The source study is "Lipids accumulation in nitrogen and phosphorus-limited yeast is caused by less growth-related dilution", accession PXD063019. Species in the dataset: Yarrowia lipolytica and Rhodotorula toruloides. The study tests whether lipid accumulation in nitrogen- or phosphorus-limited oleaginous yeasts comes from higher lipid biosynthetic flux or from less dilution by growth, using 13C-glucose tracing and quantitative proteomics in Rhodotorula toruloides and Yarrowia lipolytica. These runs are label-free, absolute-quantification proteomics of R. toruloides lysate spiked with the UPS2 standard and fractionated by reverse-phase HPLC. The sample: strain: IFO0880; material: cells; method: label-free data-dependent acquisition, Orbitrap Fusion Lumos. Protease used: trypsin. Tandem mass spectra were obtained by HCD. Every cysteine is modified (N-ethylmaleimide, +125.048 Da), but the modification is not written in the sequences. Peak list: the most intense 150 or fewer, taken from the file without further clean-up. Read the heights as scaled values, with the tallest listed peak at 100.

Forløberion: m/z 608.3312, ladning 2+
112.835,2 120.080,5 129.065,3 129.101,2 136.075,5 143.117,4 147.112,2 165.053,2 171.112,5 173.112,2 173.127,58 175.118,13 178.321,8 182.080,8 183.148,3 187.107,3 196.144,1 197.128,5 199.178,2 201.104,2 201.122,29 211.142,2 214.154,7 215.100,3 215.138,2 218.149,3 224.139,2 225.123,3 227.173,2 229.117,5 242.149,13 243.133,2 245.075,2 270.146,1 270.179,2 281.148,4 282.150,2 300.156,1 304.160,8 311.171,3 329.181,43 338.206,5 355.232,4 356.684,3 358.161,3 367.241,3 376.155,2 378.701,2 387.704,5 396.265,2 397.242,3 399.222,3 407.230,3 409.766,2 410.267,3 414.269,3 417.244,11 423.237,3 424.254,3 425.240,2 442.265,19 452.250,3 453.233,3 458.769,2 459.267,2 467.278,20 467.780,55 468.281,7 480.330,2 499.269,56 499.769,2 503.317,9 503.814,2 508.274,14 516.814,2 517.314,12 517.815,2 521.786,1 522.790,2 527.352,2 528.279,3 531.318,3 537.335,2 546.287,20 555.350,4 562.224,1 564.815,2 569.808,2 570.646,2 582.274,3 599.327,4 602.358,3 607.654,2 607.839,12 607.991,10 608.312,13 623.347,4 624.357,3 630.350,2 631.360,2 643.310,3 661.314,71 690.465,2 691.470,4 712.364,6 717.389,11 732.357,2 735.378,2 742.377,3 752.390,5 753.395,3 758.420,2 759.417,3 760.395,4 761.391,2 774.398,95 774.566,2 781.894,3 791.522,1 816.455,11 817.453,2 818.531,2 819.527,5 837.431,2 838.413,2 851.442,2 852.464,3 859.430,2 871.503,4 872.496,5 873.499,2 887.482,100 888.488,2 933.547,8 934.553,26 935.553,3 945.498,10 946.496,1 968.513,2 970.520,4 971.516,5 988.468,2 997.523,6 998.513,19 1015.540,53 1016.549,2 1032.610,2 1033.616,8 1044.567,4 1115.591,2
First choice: SLQLLDELER
Confidence in the match: 0.99
Calculated monoisotopic mass: 1214.6507 Da; Backbone bonds with an ion: 9 of 9; Precursor neutral mass: 1214.648 Da; Residues whose order the peaks leave open: none
What each peak is:
a2	173.127
y1	175.118
int LL-CO	199.178
b2	201.122
int LQ-CO	214.154
int EL-CO	215.138
int EL-H2O	225.123
int LL	227.173
int LD	229.117
int LQ	242.149
int EL	243.133
int DE	245.075
y2	304.160
b3-H2O	311.171
b3	329.181
int LQL	355.232
int LDE	358.161
y6-H2O²⁺	378.701
y6²⁺	387.704
a4	414.269
y3	417.244
b4-H2O	424.254
b4-NH3	425.240
b4	442.265
y8-H2O²⁺	499.269
y8-H2O²⁺ isotope	499.769
y8²⁺	508.274
a5	527.352
y4-H2O	528.279
b5-H2O	537.335
y4	546.287
b5	555.350
y9²⁺	564.815
parent-H2O²⁺	599.327
y5	661.314
y6	774.398
y7	887.482
y7 isotope	888.488
y8-H2O	997.523
y8-NH3	998.513
y8	1015.540
y8 isotope	1016.549